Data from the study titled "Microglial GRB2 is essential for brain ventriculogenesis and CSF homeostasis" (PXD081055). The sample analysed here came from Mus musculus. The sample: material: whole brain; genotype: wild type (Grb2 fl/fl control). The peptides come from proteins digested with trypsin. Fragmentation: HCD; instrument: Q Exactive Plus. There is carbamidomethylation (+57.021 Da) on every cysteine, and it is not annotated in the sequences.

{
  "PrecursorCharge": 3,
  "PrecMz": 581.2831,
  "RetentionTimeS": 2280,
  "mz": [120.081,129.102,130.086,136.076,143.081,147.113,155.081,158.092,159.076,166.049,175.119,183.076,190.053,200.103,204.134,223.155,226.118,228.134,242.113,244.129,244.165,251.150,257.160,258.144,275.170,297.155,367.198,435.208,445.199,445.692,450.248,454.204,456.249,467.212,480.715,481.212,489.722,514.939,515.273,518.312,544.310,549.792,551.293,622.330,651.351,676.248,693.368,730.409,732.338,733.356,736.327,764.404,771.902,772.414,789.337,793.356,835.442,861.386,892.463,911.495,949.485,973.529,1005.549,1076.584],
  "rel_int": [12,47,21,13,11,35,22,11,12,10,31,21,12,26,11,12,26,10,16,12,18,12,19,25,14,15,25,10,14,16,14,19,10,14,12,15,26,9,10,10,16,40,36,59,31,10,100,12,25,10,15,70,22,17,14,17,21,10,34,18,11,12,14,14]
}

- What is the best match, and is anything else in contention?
  TGSQHGPQNAAAATFQR
Assignment confidence: 99%
Competing matches: n/a

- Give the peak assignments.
  693.368 y6+ | 764.404 y7+ | 622.330 y5+ | 551.293 y4+ | 175.119 y1+ | 226.118 internal-AAT-H2O | 489.722 b10++ | 835.442 y8+ | 454.204 b9++ | 793.356 b8+ | 445.692 b9-NH3++ | 481.212 b10-NH3++ | 450.248 y3+ | 445.199 b9-H2O++ | 480.715 b10-H2O++ | 159.076 b2+ | 244.129 internal-AAT | 120.081 F immonium | 949.485 y9+ | 158.092 y1-NH3+
Another precursor seems to contribute: AQPGSPQALGGPHGPATAK (3+, m/z 581.30): 147.113 y1+ | 200.103 b2+ | 297.155 b3+ | 544.310 y6+ | 892.463 y10+ | 1005.549 y11+ | 1076.584 y12+